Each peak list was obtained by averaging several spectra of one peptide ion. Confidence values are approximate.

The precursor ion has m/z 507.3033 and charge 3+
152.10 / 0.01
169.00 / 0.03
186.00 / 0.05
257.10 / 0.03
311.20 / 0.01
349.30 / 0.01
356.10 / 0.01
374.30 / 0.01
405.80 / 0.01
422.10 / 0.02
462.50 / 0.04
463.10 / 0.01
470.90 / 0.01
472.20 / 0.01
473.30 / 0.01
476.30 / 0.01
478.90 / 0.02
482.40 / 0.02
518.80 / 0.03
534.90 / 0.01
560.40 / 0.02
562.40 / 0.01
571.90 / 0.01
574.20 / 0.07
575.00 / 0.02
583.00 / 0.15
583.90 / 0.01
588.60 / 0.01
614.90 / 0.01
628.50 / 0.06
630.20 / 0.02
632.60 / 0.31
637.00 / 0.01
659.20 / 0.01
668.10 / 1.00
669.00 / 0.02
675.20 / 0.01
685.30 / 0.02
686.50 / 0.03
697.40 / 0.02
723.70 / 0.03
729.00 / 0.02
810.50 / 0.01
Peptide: GQAVQIILHSVNLK
Assignment confidence: firm, 99%
Other possibilities: none in contention
Modifications: none | Calculated mass: 1518.8882 Da | Explained intensity: 73% | Cleavages seen: 6 of 13
Explained peaks: 560.40 y5, 462.50 y8++, 518.80 y9++, 583.00 y10++, 632.60 y11++, 668.10 y12++, 186.00 b2, 257.10 b3, 169.00 b2-NH3

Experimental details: Organism of origin: Schizosaccharomyces pombe. Peptide fragmentation: CID. Fragment masses are of low resolution, good to about 0.5 m/z.